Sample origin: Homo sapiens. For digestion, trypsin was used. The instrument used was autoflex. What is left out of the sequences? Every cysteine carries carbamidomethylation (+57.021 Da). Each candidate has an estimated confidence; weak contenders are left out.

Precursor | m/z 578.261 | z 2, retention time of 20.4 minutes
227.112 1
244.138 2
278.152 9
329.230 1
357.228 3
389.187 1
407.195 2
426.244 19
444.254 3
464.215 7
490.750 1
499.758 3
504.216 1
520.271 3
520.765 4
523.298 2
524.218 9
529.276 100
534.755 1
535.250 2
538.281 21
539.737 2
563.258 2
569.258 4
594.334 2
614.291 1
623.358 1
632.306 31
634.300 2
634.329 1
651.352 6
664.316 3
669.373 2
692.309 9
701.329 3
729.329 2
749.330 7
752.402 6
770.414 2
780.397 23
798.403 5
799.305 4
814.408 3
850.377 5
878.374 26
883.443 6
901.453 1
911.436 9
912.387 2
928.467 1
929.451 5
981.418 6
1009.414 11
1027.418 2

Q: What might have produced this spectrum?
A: SRLS[+79.9663]PAGEMK
Posterior probability: 0.99

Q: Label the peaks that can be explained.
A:
ion	m/z
b2-NH3	227.11
b2	244.14
y2	278.15
a3	329.23
b3	357.23
y3-H2O	389.19
y3	407.20
b4-H3PO4	426.24
y4	464.22
b5-H3PO4	523.30
b4	524.22
p-H3PO4++	529.28
y9++	534.76
y5	535.25
p-H2O++	569.26
b6-H3PO4	594.33
y6-H2O	614.29
y6	632.31
b7-H3PO4	651.35
a6	664.32
b6	692.31
y7-H3PO4	701.33
b7	749.33
b8-H3PO4	780.40
y7	799.31
y8-H3PO4	814.41
a8	850.38
b8	878.37
b9-H3PO4	911.44
y8	912.39
a9	981.42
b9	1009.41

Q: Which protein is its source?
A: Bcl-2-like protein 13 (BCL2L13, Q9BXK5), residues 441 to 450.

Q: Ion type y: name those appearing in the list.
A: y2, y3, y4, y5, y6, y7, y8 and y9.

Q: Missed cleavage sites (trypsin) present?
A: 1, on the C-terminal side of R2.